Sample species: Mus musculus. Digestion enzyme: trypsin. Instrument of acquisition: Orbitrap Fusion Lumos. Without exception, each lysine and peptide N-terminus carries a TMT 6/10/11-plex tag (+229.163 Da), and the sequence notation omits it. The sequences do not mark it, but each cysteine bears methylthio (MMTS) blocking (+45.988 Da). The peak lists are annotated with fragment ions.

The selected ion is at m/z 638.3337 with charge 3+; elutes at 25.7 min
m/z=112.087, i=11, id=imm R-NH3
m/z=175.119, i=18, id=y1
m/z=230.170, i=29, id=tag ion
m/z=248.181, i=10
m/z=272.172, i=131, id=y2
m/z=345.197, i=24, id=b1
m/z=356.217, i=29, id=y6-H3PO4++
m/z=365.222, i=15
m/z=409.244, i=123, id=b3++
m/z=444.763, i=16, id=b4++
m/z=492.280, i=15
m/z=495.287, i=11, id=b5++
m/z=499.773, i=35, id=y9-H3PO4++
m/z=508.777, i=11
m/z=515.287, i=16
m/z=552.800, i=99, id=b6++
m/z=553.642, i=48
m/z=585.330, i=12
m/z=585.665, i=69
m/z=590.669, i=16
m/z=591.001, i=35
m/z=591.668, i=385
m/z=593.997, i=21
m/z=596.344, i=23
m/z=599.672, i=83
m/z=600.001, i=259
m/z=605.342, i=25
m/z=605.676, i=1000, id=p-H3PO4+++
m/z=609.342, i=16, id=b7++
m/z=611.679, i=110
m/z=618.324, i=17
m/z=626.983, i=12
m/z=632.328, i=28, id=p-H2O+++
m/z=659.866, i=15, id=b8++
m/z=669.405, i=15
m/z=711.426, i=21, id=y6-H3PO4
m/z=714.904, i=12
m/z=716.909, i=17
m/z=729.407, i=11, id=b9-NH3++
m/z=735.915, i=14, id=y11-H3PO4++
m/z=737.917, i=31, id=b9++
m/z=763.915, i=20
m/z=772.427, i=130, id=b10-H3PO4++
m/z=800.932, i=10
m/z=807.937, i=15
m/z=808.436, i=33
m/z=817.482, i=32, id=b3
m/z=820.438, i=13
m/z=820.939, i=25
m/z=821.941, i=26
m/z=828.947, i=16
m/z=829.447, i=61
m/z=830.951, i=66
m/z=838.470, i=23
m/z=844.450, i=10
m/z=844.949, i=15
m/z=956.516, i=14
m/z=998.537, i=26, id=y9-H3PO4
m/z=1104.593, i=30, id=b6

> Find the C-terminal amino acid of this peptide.
R = arginine.

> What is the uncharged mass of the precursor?
1911.979 Da, where the mass equals 3 times (m/z − 1.00728).

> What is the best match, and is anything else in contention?
DKDATDLTRS[Phospho]PR
Estimated confidence: 0.99

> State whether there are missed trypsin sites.
2 found, after K2 and R9.

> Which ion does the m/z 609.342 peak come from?
The ion observed at m/z 609.342 is b7++. It represents the first 7 residues (DKDATDL), charge 2+.

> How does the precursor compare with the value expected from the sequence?
The m/z calculates to 638.3346, so the error is -1.5 ppm.